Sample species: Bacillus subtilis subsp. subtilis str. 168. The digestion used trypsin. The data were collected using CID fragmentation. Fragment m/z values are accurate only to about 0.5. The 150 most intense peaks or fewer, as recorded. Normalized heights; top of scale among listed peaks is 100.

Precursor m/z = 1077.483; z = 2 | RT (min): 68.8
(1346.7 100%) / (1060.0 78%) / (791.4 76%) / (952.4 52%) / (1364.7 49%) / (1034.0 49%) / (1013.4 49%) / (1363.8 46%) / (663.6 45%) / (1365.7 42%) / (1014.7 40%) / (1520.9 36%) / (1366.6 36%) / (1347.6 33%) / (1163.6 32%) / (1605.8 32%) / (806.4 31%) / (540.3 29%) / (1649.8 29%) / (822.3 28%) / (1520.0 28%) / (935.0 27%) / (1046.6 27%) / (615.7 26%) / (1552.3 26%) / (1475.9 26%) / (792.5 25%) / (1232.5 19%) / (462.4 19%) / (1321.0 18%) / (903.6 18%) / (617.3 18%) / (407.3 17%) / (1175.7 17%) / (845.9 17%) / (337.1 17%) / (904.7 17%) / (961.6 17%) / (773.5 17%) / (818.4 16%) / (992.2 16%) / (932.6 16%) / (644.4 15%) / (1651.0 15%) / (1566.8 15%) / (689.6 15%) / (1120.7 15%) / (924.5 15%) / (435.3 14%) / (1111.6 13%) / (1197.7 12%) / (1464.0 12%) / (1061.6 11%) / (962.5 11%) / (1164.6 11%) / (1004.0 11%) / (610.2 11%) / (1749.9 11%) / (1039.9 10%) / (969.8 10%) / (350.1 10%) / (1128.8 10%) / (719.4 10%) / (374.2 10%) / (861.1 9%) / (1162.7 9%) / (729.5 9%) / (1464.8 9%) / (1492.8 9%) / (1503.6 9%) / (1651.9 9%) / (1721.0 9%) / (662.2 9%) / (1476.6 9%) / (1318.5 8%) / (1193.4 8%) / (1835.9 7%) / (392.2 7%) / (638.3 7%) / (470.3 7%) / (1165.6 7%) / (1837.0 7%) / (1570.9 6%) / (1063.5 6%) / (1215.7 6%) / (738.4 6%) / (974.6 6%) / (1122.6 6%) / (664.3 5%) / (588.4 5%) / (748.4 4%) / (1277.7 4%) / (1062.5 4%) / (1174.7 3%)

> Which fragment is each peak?
961.6: y9
1162.7: y11 +SN
1363.8: y13 +SN
435.3: b4
1492.8: b15
1605.8: b16 +I
1721.0: b17 +D
1835.9: b18 +D
644.4: y6-H2O
617.3: b6-H2O
974.6: b10-H2O
1061.6: b11-H2O
1232.5: b13-H2O
407.3: a4
664.3: a7
773.5: b8-H2O or y7-H2O
791.4: y7 or b8
1346.7: b14-NH3 or y13-NH3
962.5: y9 M+1
1837.0: b18 M+1

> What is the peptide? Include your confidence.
{"GTEFAEGVSNSNGIEIDDGSR": 0.99}

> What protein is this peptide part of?
Putative phage-related protein YobO (yobO, O34433), residues 275 to 295.

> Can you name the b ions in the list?
b4, b15, b16, b17 and b18.